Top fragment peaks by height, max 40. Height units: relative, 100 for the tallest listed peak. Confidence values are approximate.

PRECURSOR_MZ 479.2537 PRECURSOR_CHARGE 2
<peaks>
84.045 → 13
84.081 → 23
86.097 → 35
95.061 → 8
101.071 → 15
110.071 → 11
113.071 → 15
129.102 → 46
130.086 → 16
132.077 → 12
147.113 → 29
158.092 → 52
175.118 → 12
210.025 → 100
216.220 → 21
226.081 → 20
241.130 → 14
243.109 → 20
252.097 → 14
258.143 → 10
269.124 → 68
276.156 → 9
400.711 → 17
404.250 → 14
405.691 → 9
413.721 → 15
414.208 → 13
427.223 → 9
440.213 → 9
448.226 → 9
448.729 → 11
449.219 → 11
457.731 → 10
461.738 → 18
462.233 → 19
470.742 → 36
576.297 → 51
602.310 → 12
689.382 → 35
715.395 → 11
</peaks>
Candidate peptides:
1. [+26.0157]-NQIGDKEK - 0.85
PTMs: an acetaldehyde adduct on the N-terminus; Precursor error: +0.1 ppm; Bonds covered: 5 of 7; Protein's organism: Mus musculus; Stretches of unproven order: N1-Q2, G4-D5
Peaks accounted for:
* 84.045 = imm. E-H2O
* 84.081 = imm. K-NH3
* 86.097 = imm. L/I
* 101.071 = imm. Q
* 113.071 = a1
* 129.102 = y1-H2O
* 130.086 = y1-NH3
* 147.113 = y1
* 241.130 = a2
* 252.097 = b2-NH3
* 258.143 = y2-H2O
* 269.124 = b2
* 276.156 = y2
* 400.711 = y7-NH3(2+)
* 404.250 = y3
* 470.742 = precursor-NH3(2+)
* 576.297 = y5
* 689.382 = y6

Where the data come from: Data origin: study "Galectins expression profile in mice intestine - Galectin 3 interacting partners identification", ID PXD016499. organism=Mus musculus. The sample: strain: C57BL/6; material: jejunum enterocytes. Digestion of the proteins employed trypsin. The spectra were recorded with HCD fragmentation.